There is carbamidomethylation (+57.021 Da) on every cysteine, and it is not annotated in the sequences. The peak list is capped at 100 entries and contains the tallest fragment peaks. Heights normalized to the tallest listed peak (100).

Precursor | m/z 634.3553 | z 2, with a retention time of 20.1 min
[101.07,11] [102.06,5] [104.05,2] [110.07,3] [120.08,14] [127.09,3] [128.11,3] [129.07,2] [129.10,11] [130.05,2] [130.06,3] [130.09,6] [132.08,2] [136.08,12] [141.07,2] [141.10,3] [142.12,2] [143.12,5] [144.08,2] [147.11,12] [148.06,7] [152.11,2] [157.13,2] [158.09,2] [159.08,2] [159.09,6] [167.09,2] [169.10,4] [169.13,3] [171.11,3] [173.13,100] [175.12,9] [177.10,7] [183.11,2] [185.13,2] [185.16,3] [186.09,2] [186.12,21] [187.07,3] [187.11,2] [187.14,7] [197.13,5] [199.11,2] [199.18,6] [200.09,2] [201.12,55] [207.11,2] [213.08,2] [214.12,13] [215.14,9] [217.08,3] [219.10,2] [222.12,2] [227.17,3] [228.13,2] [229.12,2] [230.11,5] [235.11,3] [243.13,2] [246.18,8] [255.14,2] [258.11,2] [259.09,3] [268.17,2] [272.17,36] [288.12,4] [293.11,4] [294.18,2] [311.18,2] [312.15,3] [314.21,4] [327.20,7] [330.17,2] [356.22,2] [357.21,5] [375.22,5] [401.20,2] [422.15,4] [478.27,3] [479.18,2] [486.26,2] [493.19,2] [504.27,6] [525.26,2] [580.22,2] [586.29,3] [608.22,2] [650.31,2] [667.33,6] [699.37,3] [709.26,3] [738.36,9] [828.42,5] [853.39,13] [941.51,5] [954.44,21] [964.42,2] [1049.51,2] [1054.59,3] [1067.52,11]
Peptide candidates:
1. NVLLELAQDPR (secure)
Formula: C55H94N16O18; Calculated mass: 1266.6932 Da; Precursor error: +2.2 ppm; Backbone bonds with an ion: 7 of 10; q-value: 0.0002; Neutral mass: 1266.696 Da; Order taken from the database: N1-V2, A7-D9
Interpreted peaks: [(101.07, "Q immonium"), (102.06, "E immonium"), (158.09, "y1-NH3"), (175.12, "y1"), (186.12, "a2"), (214.12, "b2"), (255.14, "y2-NH3"), (272.17, "y2"), (327.20, "b3"), (586.29, "y5"), (699.37, "y6"), (828.42, "y7"), (941.51, "y8"), (1054.59, "y9")]

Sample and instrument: The peptides come from proteins digested with trypsin. Measured on Q Exactive HF (HCD).